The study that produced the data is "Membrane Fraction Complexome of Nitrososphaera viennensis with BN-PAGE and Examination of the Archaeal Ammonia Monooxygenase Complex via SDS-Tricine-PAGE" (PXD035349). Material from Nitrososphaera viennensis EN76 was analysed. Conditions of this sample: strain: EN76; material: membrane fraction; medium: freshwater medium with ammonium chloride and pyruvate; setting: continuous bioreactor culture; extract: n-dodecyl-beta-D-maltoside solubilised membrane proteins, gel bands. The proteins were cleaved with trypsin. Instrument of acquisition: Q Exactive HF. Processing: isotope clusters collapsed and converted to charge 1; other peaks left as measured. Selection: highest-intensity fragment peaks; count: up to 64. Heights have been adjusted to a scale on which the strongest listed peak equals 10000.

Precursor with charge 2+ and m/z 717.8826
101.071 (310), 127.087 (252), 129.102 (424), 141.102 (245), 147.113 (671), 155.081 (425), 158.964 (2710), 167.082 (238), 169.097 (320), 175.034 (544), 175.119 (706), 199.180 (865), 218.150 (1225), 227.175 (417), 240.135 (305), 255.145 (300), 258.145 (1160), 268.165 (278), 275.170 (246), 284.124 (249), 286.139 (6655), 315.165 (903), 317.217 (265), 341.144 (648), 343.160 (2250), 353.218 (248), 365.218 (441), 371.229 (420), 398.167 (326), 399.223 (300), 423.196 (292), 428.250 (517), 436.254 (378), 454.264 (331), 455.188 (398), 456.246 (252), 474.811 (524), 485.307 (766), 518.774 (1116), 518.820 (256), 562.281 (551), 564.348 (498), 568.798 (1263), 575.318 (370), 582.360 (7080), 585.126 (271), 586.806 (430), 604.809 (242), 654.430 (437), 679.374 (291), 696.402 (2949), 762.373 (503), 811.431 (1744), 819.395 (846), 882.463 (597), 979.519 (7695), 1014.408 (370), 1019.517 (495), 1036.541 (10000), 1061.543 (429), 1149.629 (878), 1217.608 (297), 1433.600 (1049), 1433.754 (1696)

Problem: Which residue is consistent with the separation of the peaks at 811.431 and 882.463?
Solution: With a residue mass of 71.037, alanine (A) matches the gap of 71.032.

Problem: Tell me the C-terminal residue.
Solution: K = lysine.

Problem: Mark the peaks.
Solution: 147.113 -> y1+, 218.150 -> y2+, 317.217 -> y3+, 485.307 -> y5+, 582.360 -> y6+, 696.402 -> y7+, 811.431 -> y8+, 882.463 -> y9+, 979.519 -> y10+, 1036.541 -> y11+, 518.774 -> y11++, 1149.629 -> y12+, 575.318 -> y12++, 286.139 -> b3+, 399.223 -> b4+, 456.246 -> b5+, 1217.608 -> b13+, 129.102 -> y1-H2O+, 371.229 -> y4-NH3+, 679.374 -> y7-NH3+, 1019.517 -> y11-NH3+, 258.145 -> a3+, 428.250 -> a5+, 127.087 -> int GP-CO, 141.102 -> int PA-CO, 155.081 -> int GP, 169.097 -> int PA, 199.180 -> int II-CO, 227.175 -> int II, 268.165 -> int IGP, 284.124 -> int PAD, 341.144 -> int GPAD, 365.218 -> int PPAV, 398.167 -> int PADN, 436.254 -> int PPAVA

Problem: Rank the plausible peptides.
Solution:
* GDIIGPADNPPAVAK: 0.99

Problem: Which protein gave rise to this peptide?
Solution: Elongation factor 1-alpha (ef1a, A0A060HQ54), residues 311 to 325.

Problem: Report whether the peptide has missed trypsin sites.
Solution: The peptide contains none.

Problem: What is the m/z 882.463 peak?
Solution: m/z 882.463 is y9+: the last 9 residues (ADNPPAVAK), charge 1+.